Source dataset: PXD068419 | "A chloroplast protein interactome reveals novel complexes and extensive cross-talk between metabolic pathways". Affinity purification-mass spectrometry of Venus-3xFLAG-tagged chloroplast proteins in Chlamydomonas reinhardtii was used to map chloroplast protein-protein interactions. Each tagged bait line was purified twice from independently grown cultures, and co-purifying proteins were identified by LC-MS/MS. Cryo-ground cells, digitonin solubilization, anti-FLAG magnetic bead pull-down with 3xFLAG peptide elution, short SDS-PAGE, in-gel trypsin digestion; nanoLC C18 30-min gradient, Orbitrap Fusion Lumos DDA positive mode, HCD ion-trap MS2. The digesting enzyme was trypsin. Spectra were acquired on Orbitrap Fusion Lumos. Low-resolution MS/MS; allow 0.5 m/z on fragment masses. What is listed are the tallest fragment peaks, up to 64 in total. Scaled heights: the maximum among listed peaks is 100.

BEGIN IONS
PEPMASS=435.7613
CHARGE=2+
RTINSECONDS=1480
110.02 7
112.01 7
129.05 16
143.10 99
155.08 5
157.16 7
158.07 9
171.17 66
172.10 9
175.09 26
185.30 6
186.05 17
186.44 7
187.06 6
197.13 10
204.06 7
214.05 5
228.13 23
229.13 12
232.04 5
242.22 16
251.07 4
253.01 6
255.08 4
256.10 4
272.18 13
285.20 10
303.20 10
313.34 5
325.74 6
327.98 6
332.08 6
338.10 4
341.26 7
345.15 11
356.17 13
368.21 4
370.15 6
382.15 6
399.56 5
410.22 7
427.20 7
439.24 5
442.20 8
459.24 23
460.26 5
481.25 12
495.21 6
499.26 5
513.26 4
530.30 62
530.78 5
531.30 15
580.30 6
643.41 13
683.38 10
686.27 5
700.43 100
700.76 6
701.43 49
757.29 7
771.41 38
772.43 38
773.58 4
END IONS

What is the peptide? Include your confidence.
VAGLANVAR (confidence 0.99)

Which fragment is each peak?
700.43 is y7+ | 143.10 is a2+ | 171.17 is b2+ | 530.30 is y5+ | 771.41 is y8+ | 175.09 is y1+ | 459.24 is y4+ | 228.13 is b3+ | 643.41 is y6+ | 345.15 is y3+ | 683.38 is y7-NH3+ | 158.07 is y1-NH3+ | 442.20 is y4-NH3+ | 157.16 is y1-H2O+ | 341.26 is b4+ | 460.26 is y4+ M+1 | 513.26 is y5-NH3+

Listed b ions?
b2, b3 and b4.

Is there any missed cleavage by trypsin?
Count: 0.

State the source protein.
Midasin (CHLRE_03g161800v5, A0A2K3DWG3), residues 2661 to 2669.